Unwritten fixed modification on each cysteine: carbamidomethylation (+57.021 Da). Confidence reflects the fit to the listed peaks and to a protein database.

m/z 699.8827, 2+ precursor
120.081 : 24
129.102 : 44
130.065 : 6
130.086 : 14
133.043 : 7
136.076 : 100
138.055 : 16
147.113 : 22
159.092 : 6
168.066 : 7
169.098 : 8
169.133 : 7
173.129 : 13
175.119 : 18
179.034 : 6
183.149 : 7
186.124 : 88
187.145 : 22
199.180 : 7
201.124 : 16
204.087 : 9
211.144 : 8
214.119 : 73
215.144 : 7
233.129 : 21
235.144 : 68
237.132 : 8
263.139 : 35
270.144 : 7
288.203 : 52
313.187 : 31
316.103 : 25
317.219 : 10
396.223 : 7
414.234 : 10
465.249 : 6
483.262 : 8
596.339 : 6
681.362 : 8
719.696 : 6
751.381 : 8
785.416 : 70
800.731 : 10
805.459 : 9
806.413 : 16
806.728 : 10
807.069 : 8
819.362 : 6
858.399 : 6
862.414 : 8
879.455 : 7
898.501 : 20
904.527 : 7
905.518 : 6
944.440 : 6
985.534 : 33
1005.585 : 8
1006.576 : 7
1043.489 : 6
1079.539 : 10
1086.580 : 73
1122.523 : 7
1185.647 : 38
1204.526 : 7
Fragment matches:
m/z 173.129: int VT-CO
m/z 175.119: y1
m/z 186.124: a2
m/z 201.124: int VT
m/z 214.119: b2
m/z 288.203: y2
m/z 313.187: b3
m/z 396.223: b4-H2O
m/z 414.234: b4
m/z 483.262: b5-H2O
m/z 596.339: b6-H2O
m/z 681.362: y6-NH3
m/z 785.416: y7
m/z 898.501: y8
m/z 985.534: y9
m/z 1086.580: y10
m/z 1185.647: y11
Possible peptides: {"NVVTSLSPPTDLR": 0.99}
Modified residues: none
Molecular formula: C60H103N17O21
Precursor mass error: -0.4 ppm
Intensity explained: 46%
Source protein: Fibronectin (fn1b, A0A8C4NUH6)
Protein positions: 1168-1180
Observed mass: 1397.751 Da

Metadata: The sample under study is from Dicentrarchus labrax. Experimental condition: material: blood serum. The proteins had been digested by trypsin. MS instrument: Orbitrap Exploris 480.